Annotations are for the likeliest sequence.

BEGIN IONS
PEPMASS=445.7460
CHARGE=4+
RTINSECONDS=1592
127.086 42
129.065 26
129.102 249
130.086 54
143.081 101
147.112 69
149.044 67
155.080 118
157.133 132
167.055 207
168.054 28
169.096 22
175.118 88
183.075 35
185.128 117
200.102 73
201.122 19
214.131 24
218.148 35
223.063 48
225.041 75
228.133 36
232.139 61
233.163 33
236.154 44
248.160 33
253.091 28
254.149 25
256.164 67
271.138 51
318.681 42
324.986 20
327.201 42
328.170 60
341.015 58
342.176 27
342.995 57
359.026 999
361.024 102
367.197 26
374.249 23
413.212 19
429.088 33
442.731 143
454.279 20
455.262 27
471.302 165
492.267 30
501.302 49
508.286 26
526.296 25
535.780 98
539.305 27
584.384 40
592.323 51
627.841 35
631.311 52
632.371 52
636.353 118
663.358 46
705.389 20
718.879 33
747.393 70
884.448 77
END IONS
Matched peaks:
129.102: y1-H2O
130.086: y1-NH3
147.112: y1
157.133: a2
185.128: b2
200.102: internal-GAA
248.160: y2
256.164: b3
271.138: internal-AAQ
327.201: b4
342.176: internal-AAAQ
442.731: y9(2+)
455.262: b5
492.267: y10(2+)
508.286: b6-H2O
526.296: b6
535.780: y11(2+)
592.323: y12(2+)
627.841: y13(2+)
632.371: y7
663.358: y14(2+)
718.879: y15-NH3(2+)
747.393: y8
884.448: y9
Rank 1: LAAAQAALSVHDGKGAATK [99%]
Molecular formula: C76H130N24O25 | Calculated monoisotopic mass: 1778.9639 Da | Precursor mass error: -5.0 ppm | Explained intensity: 34% | From protein: Pyruvate, phosphate dikinase (ppdK, A0A0K2GF53) | Taxon: Nitrospira moscoviensis | Order taken from the database: L1-A2, G13-A17

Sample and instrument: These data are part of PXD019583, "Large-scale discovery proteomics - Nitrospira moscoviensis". This one is from Nitrospira moscoviensis. Experimental condition: run type: fraction series; strain: M-1; genome: NZ_CP011801.1; material: cells; medium: NOB mineral salts medium with nitrite; setting: membrane bioreactor, steady state; extract: soluble protein fraction, high pH reversed-phase fractionated; fraction: high pH fraction 4. Proteolytic enzyme: trypsin. MS instrument: Q Exactive.